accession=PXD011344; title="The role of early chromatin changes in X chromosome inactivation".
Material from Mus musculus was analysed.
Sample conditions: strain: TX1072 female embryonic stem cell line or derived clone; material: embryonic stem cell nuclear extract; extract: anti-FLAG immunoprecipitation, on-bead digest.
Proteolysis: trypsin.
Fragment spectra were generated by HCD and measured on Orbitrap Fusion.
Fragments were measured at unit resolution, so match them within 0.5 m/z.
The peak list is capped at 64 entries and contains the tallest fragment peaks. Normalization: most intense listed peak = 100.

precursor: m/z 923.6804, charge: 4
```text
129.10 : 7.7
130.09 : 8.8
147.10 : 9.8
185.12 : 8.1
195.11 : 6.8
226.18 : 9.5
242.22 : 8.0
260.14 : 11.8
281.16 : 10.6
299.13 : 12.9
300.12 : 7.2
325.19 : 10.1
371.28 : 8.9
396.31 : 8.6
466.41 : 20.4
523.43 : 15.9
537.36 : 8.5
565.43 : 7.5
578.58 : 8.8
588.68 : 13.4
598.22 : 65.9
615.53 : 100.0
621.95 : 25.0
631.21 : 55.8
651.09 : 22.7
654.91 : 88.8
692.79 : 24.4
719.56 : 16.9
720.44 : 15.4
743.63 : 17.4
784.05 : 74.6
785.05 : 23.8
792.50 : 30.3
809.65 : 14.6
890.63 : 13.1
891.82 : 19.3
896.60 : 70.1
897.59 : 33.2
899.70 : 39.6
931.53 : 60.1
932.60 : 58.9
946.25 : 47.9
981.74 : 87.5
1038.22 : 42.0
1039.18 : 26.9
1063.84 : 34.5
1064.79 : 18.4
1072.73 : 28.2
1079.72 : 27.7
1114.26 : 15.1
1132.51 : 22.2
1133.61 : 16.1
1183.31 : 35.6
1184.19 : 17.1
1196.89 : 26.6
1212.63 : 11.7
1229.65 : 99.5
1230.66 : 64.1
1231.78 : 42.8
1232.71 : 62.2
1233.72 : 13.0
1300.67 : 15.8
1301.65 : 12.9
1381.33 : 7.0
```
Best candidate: GHWRWS(+79.97)PEHNAQPQVALSTEAPSNPDDSKELK
Confidence: 85%
Next best: something else (confidence 15%)
Mods: phosphorylation on S6 | Error: +2.0 ppm | Explained intensity: 60% | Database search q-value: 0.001 | From protein: Protein Shroom4 (Shroom4, Q1W617) | Protein positions: 717-748 | Taxon: Mus musculus | Order not shown by the fragments: G1-H2, W3-R4, W5-Q12, P13-Q14, S18-E20, P25-D26, D27-E30
Peak assignments: 129.10 (y1-H2O); 130.09 (y1-NH3); 147.10 (y1); 195.11 (b2); 242.22 (y2-H2O); 260.14 (y2); 371.28 (y3-H2O); 466.41 (y8++); 523.43 (y9++); 537.36 (b4); 565.43 (b14-H3PO4+++); 578.58 (b9-H3PO4++); 615.53 (y11++); 651.09 (y12++); 654.91 (b16+++); 719.56 (y6); 784.05 (b12++); 809.65 (y15++); 896.60 (b14++); 931.53 (y8); 946.25 (b15++); 981.74 (b16++); 1038.22 (b17++); 1063.84 (y20++); 1072.73 (b18-H2O++); 1132.51 (y10); 1133.61 (y10 isotope); 1183.31 (b21-H3PO4++); 1196.89 (b20++); 1212.63 (y11-NH3 or y31+++); 1229.65 (y11); 1230.66 (y11 isotope); 1300.67 (y12); 1301.65 (y12 isotope)